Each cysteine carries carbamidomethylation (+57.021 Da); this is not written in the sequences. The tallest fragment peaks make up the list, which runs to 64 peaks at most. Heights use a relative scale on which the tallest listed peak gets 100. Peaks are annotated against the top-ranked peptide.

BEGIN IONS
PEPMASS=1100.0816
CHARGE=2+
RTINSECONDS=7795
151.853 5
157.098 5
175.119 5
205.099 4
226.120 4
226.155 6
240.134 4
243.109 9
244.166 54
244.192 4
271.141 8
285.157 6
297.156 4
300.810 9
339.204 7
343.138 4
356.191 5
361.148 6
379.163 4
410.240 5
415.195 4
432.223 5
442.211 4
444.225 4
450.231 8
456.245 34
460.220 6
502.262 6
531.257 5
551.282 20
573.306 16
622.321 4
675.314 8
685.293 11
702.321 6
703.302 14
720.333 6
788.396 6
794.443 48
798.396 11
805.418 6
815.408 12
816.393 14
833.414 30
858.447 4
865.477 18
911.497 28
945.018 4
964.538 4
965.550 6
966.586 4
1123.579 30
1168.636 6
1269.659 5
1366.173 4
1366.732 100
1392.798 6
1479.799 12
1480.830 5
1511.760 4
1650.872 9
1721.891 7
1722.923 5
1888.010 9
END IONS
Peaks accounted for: y2 at 244.166; y4 at 456.245; y7 at 794.443; y8 at 865.477; y9 at 964.538; y11 at 1168.636; y12 at 1269.659; y13 at 1366.732; y14 at 1479.799; y16 at 1650.872; y17 at 1721.891; b2 at 205.099; b4 at 379.163; b8 at 720.333; b9 at 833.414; y2-H2O at 226.155; b4-H2O at 361.148; b5-H2O at 460.220; b6-H2O at 531.257; b8-H2O at 702.321; b8-NH3 at 703.302; b9-H2O at 815.408; b9-NH3 at 816.393; a9 at 805.418; PQ internal at 226.120; AGN internal at 243.109; GNI internal at 285.157; APQ internal at 297.156; PQI internal at 339.204; AGNI internal at 356.191; APQI internal at 410.240; PTGFV internal at 502.262; PQIPD internal at 551.282; PTGFVA internal at 573.306
Proposed peptide: FGSSVAGNIPTGFVAPQIPDPK
Chance of being right: 99%
Molecular formula: C101H155N25O30
Theoretical neutral mass: 2198.1372 Da
Backbone bonds with an ion: 13 of 21
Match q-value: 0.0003
Order not shown by the fragments: F1-G2, G7-N8, G12-F13, P16-I18, P19-D20, P21-K22

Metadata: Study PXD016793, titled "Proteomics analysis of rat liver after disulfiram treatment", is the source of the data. Taxon: Rattus norvegicus. Experimental condition: strain: Sprague-Dawley; material: liver; treatment: none (standard diet alone); dose: 0 mg/kg body weight; medium: standard diet; time: 12 weeks. The protease here was trypsin. For these measurements the instrument was Q Exactive and fragmentation was done by HCD.